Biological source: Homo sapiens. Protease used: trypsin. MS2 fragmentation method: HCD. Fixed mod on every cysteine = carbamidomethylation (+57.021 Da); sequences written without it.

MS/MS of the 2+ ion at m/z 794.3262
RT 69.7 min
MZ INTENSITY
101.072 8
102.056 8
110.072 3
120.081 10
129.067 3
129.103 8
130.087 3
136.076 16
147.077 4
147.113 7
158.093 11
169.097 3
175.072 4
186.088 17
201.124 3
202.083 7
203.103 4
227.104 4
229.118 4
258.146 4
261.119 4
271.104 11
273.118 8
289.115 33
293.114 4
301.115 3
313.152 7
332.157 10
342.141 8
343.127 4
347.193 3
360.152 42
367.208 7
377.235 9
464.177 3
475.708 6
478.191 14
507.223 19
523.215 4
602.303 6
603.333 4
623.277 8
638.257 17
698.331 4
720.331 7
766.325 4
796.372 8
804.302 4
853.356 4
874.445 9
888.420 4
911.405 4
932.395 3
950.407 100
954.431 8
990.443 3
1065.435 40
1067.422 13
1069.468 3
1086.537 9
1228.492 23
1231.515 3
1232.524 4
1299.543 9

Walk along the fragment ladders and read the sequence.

The precursor is at m/z 794.3262, its charge is 2+, and its neutral mass is 1586.638 Da.

The y series is read from the C-terminus and starts from water plus a proton (19.018):
y1 147.113: +128.095 = K
y3 347.193: +200.080 = a gap that fits A + E (order open)
y4 507.223: +160.030 = C(+57.02)
y6 766.325: +259.102 = a gap that fits C(+57.02) + V, or M + Q (order open)
y7 853.356: +87.031 = S
y8 950.407: +97.051 = P
y9 1065.435: +115.028 = D
y10 1228.492: +163.057 = Y
y11 1299.543: +71.051 = A
Last y -> MH+ (whole peptide): 288.10 = a gap that fits C(+57.02) + Q (order open)

The b ladder begins at 1.007 (a proton) and is read from the N-terminus:
b2 175.072: +174.065 = perhaps S + S
b3 289.115: +114.043 = N
b4 360.152: +71.037 = A
b5 523.215: +163.063 = Y

That gives (174.065 Da)NAYDPS(259.102 Da)C(200.080 Da)K; these steps do not settle the rest.

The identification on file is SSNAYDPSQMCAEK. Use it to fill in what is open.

SS weighs 174.064, for the gap of 174.065.
QM weighs 259.099, for the gap of 259.102.
AE weighs 200.080, for the gap of 200.080.
The whole peptide comes to 1586.634 Da, against 1586.638 measured.

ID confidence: 0.99
Fragment matches: 101.072 Q immonium | 102.056 E immonium | 129.103 y1-H2O | 130.087 y1-NH3 | 136.076 Y immonium | 147.077 a2 | 147.113 y1 | 158.093 int(NA-CO) | 175.072 b2 | 186.088 int(NA) | 202.083 int(SN) | 258.146 y2-H2O | 261.119 a3 | 271.104 b3-H2O | 273.118 int(SNA) | 289.115 b3 | 313.152 int(PSQ) | 332.157 a4 | 342.141 b4-H2O | 343.127 b4-NH3 | 347.193 y3 | 360.152 b4 | 464.177 int(NAYD) | 475.708 y8++ | 507.223 y4 | 523.215 b5 | 766.325 y6 | 853.356 y7 | 932.395 y8-H2O | 950.407 y8 | 1065.435 y9 | 1228.492 y10 | 1299.543 y11